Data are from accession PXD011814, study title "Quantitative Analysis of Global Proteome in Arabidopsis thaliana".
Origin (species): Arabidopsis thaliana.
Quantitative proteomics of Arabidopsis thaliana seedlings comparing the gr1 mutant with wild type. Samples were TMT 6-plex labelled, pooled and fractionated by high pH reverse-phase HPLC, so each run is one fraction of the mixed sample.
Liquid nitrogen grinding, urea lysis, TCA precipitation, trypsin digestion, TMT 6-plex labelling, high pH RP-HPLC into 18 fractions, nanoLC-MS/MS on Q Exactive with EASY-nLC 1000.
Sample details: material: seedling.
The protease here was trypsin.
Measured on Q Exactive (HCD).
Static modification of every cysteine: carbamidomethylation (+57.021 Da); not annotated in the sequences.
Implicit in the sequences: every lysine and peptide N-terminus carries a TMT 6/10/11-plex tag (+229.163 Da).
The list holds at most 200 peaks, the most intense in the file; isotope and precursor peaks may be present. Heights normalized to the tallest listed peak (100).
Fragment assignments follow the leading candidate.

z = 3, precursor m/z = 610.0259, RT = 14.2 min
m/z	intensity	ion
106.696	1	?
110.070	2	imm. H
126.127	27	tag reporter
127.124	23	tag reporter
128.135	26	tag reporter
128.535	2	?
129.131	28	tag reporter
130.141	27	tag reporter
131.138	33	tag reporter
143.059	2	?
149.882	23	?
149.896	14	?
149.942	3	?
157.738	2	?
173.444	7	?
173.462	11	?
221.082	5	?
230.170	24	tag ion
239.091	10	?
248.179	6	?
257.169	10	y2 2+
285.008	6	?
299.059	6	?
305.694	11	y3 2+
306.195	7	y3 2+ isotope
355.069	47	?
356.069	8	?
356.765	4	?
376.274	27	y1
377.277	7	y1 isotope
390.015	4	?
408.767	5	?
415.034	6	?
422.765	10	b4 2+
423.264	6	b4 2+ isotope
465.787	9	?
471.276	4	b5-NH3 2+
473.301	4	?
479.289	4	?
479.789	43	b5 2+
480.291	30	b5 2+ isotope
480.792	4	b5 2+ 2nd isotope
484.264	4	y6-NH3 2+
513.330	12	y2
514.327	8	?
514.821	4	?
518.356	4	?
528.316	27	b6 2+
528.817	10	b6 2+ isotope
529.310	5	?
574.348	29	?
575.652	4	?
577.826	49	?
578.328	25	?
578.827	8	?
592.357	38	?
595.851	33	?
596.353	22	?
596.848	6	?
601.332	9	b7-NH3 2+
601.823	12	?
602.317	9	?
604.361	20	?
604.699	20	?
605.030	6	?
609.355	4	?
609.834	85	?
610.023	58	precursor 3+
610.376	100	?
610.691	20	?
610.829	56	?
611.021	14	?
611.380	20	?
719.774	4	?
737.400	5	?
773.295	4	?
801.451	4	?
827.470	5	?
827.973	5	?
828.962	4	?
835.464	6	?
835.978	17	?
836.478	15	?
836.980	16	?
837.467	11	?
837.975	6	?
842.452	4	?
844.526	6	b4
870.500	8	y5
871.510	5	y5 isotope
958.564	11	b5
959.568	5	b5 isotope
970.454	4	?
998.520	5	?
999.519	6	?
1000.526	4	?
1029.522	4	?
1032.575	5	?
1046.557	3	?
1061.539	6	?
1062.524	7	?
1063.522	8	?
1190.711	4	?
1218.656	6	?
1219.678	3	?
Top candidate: AKGENPYPHK
How sure: 95%
PTMs: only the fixed ones; Molecular formula: C75[13C]12H137N18[15N]3O21; Backbone bonds with an ion: 6 of 9; Neutral mass: 1827.056 Da